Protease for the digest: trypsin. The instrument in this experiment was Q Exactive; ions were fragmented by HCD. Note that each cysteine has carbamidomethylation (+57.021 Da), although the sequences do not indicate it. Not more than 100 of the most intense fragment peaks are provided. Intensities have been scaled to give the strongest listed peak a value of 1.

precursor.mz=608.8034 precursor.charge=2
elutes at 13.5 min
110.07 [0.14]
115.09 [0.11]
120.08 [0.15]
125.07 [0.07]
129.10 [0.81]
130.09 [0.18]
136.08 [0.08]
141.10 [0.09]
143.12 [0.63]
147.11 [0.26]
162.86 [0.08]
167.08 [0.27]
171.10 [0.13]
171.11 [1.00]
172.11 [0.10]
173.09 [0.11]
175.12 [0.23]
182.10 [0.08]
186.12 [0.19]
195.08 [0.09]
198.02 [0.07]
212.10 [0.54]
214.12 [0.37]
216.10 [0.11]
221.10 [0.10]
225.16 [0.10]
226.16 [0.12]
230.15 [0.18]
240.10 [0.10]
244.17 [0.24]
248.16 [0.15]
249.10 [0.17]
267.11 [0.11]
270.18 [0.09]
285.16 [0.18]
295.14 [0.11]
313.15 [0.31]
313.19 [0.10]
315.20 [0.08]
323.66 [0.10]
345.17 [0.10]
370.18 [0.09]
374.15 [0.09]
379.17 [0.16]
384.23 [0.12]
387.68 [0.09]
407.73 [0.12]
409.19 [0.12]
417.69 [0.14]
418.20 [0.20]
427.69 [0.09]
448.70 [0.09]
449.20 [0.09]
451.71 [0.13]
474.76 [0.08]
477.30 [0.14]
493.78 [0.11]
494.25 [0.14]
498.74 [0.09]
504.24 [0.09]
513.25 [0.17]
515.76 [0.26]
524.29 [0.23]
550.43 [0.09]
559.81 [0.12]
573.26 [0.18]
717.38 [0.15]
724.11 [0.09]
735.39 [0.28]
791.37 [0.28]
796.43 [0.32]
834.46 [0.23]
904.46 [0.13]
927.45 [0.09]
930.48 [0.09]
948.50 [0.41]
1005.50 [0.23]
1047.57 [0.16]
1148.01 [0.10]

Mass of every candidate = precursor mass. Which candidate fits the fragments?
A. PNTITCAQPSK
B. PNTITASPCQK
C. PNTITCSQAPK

C - PNTITCSQAPK. b and y ions matched in the spectrum: 6 for A, 6 for B and 8 for C.

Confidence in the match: secure, 99%
Peak assignments:
mz,ion
129.10,y1-H2O
212.10,b2
313.15,b3
791.37,y7
147.11,y1
244.17,y2
1005.50,y9
130.09,y1-NH3
285.16,a3
494.25,y9-H2O 2+
904.46,y8
226.16,y2-H2O
295.14,b3-H2O
387.68,y7-NH3 2+
195.08,b2-NH3
315.20,y3